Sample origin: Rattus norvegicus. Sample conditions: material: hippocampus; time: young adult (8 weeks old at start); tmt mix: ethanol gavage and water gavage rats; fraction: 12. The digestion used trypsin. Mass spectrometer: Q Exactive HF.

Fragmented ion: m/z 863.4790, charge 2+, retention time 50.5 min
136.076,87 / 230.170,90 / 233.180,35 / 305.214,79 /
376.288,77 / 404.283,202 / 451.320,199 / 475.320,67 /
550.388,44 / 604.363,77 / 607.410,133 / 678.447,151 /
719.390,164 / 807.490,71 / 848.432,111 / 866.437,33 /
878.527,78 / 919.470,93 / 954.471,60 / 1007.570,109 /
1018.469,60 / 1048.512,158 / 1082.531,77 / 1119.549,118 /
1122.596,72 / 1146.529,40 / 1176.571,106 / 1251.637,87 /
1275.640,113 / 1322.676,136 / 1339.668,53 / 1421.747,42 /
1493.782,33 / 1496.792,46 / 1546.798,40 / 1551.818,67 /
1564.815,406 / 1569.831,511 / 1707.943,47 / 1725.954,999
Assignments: 451.320 y1 | 550.388 y2 | 607.410 y3 | 678.447 y4 | 807.490 y5 | 878.527 y6 | 1007.570 y7 | 1122.596 y8 | 1251.637 y9 | 1322.676 y10 | 404.283 b1 | 475.320 b2 | 604.363 b3 | 719.390 b4 | 848.432 b5 | 919.470 b6 | 1048.512 b7 | 1119.549 b8 | 1176.571 b9 | 1275.640 b10 | 376.288 a1 | 1725.954 prec | 305.214 cleaved tag
Candidate: (+304.21)-VAEDEAEAGVK(+304.21), 99%
Chemical formula: C62[13C]14H126N14[15N]4O26
Monoisotopic mass: 1724.9442 Da
Precursor mass error: -0.4 ppm
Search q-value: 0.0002
Species: Rattus norvegicus
Measured neutral mass: 1724.943 Da